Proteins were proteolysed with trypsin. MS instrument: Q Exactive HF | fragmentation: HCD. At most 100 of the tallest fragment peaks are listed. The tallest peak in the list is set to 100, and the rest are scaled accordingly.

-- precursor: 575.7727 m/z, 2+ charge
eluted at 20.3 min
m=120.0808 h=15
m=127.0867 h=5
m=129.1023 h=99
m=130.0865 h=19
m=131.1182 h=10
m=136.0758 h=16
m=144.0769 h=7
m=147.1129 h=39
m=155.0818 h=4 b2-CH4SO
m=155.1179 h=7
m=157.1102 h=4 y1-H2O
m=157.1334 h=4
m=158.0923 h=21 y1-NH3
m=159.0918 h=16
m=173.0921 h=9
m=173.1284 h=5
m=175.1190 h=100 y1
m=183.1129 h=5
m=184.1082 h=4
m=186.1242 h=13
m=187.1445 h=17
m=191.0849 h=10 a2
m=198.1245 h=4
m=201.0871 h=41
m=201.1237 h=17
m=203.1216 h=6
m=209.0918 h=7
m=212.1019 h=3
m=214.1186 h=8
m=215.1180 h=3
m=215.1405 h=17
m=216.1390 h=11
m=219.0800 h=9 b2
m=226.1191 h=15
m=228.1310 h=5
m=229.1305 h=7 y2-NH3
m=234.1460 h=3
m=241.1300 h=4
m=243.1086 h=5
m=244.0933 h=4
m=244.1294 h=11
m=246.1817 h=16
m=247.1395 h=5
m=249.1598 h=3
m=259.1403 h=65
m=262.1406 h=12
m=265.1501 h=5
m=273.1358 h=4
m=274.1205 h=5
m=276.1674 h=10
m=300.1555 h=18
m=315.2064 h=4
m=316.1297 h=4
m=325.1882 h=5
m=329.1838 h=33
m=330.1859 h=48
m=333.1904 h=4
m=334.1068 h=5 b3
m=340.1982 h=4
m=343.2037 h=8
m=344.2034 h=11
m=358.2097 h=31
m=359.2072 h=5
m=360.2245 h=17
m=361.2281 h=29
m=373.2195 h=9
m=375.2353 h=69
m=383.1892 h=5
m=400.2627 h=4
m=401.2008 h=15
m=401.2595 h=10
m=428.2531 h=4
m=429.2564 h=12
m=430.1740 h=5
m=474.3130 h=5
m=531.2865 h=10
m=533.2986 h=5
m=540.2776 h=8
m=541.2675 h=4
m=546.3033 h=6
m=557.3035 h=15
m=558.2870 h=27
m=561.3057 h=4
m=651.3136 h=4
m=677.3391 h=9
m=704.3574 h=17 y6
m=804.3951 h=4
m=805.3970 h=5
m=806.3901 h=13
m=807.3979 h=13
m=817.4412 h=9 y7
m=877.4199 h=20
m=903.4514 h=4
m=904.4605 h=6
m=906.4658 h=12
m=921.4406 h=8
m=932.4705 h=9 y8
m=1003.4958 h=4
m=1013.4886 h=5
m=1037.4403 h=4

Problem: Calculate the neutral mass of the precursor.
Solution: 1149.531 Da; that is (m/z − 1.00728) times 2.

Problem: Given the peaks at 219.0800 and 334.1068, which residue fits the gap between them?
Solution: Peak-to-peak difference 115.0268; matches aspartate (D), residue mass 115.0269.

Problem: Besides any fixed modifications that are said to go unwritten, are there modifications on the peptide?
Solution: Yes, the peptide is modified: oxidation on M1.

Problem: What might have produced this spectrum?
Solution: M(ox)ADISEEIAR - good